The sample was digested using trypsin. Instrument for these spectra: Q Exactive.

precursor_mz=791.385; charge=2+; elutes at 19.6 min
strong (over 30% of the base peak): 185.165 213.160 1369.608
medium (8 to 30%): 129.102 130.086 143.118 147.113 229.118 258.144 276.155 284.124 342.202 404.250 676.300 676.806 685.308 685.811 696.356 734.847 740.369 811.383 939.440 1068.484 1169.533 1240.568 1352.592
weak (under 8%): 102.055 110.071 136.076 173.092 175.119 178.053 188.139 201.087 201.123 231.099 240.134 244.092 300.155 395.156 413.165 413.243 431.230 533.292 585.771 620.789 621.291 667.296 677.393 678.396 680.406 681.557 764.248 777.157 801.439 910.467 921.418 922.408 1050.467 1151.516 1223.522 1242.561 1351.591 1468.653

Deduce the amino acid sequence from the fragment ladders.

The precursor is at m/z 791.385, its charge is 2+, and its neutral mass is 1580.755 Da.

Start at 19.018 (water plus a proton) and follow the y series from the C-terminus:
y1 147.113: +128.095 = K
y2 276.155: +129.042 = E
y3 404.250: +128.095 = K
y4 533.292: +129.042 = E
y5 696.356: +163.064 = Y
y6 811.383: +115.027 = D
y7 939.440: +128.057 = Q
y8 1068.484: +129.044 = E
y9 1169.533: +101.049 = T
y10 1240.568: +71.035 = A
y11 1369.608: +129.040 = E
Difference between MH+ and the last y ion: 212.15 = a gap (could be L/I + V, in either order)

b ladder, read from the N-terminal end, beginning with a proton (1.007):
b2 213.160: +212.153 = a gap (could be L/I + V, in either order)
b3 342.202: +129.042 = E
b4 413.243: +71.041 = A

The steps fix <212.153>EATEQDYEKEK, where a mass stands for residues that they leave open.

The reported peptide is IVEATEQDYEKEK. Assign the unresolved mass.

Gap 212.153 -> IV (212.152)
Its calculated mass is 1580.757 Da, and the precursor gives 1580.755.

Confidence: very high
Ions assigned: [(102.06, "Imm-E"), (129.10, "y1-18"), (130.09, "y1-17"), (136.08, "Imm-Y"), (147.11, "y1"), (173.09, "int. AT"), (185.17, "a2"), (201.09, "int. EA"), (201.12, "int. VE-28"), (213.16, "b2"), (229.12, "int. VE"), (231.10, "int. TE"), (244.09, "int. QD"), (258.14, "y2-18"), (276.16, "y2"), (300.16, "int. VEA"), (342.20, "b3"), (404.25, "y3"), (413.24, "b4"), (533.29, "y4"), (620.79, "y10^2+"), (621.29, "y10^2+ isotope"), (676.30, "y11-18^2+"), (676.81, "y11-18^2+ isotope"), (685.31, "y11^2+"), (685.81, "y11^2+ isotope"), (696.36, "y5"), (734.85, "y12^2+"), (811.38, "y6"), (922.41, "y7-17"), (939.44, "y7"), (1050.47, "y8-18"), (1068.48, "y8"), (1151.52, "y9-18"), (1169.53, "y9"), (1240.57, "y10"), (1351.59, "y11-18"), (1352.59, "y11-17"), (1369.61, "y11")]